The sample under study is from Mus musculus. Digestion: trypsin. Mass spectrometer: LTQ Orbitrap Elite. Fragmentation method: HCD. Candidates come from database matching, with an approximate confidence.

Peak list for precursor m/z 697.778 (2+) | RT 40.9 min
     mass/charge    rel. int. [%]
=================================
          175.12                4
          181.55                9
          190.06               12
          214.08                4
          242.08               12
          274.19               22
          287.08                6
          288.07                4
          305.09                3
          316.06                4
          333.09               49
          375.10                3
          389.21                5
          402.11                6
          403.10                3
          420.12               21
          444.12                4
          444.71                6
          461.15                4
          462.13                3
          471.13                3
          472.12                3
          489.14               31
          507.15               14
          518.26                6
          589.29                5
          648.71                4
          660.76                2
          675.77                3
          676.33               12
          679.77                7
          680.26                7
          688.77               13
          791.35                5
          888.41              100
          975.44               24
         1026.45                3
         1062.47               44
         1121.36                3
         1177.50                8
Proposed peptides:
1. [+57.0215]-C[+57.0215]DSSPDSAEDVR (very likely, 90%)
Molecular formula: C52H83N17O26S; Matched intensity: 82%; Bonds covered: 11 of 11; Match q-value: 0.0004; Source protein: Alpha-2-HS-glycoprotein (AHSG, P12763); Protein positions: 132-143; Taxon: Bos taurus; Precursor neutral mass: 1393.541 Da
Peaks accounted for:
175.12 y(1)
190.06 a(1)
274.19 y(2)
305.09 a(2)
333.09 b(2)
389.21 y(3)
402.11 b(3)-H2O
420.12 b(3)
444.71 y(8)(2+)
489.14 b(4)-H2O
507.15 b(4)
518.26 y(4)
589.29 y(5)
676.33 y(6)
688.77 precursor-H2O(2+)
791.35 y(7)
888.41 y(8)
975.44 y(9)
1062.47 y(10)
1121.36 b(10)
1177.50 y(11)